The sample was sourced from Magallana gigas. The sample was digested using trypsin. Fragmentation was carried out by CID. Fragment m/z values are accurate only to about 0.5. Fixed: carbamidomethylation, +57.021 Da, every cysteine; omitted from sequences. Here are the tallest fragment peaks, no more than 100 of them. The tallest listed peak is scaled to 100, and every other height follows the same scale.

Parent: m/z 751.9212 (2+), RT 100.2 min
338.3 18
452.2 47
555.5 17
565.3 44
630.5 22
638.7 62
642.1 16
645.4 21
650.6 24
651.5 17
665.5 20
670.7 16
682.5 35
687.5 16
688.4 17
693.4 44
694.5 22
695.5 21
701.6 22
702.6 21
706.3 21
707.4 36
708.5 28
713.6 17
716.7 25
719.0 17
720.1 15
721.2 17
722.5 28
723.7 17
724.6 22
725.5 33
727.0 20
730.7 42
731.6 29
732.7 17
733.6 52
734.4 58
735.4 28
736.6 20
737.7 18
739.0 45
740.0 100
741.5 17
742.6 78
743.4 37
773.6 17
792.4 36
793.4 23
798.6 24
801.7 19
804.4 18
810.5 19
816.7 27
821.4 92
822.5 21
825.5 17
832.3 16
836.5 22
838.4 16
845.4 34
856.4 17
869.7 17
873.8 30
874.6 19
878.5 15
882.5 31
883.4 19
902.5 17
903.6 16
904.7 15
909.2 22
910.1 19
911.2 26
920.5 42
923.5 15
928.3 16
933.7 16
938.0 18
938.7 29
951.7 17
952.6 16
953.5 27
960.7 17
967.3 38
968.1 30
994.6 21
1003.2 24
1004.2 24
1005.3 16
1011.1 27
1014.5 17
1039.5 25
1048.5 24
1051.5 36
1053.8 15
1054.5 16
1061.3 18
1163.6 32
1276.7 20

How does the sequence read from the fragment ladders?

The precursor m/z of 751.9212 at charge 2+ translates to a neutral mass of 1501.828 Da.

y ions, from the C-terminus, starting at water plus a proton (19.018):
y2 338.3: +319.3 = a gap (could be R + Y, in either order)
y3 452.2: +113.9 = N
y4 565.3: +113.1 = L/I
y5 693.4: +128.1 = K/Q
y6 821.4: +128.0 = K/Q
y7 920.5: +99.1 = V
y8 1048.5: +128.0 = K/Q
y9 1163.6: +115.1 = D
y10 1276.7: +113.1 = L/I
From the last y ion to the whole peptide (MH+): 226.1 = a gap (could be E + P, or L/I + L/I, in either order)

b series, read from the N-terminus, beginning at a proton (1.007):
b? 682.5: +681.5 = a gap (residues unknown)
b? 810.5: +128.0 = K/Q
b? 1051.5: +241.0 = a gap (could be K/Q + L/I, in either order)
Taking water and the last b ion from MH+ leaves 433.3 = a gap (residues unknown)

That gives [gap 226.1]LD(K/Q)V(K/Q)(K/Q)LN[gap 319.3]; these steps do not settle the rest. Each L may be isoleucine.

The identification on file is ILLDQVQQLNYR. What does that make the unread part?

Gap 226.1 -> IL (226.168)
Gap 319.3 -> YR (319.164)
Calculated mass 1501.825 Da; observed 1501.828 Da.

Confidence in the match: 0.99
Assignments: y_2 338.3; y_3 452.2; y_4 565.3; b_6 682.5; y_5 693.4; y_5 isotope 694.5; parent-H2O++ 742.6; y_6-NH3 804.4; b_7 810.5; y_6 821.4; y_6 isotope 822.5; y_7 920.5; y_8 1048.5; b_9 1051.5; y_9 1163.6; y_10 1276.7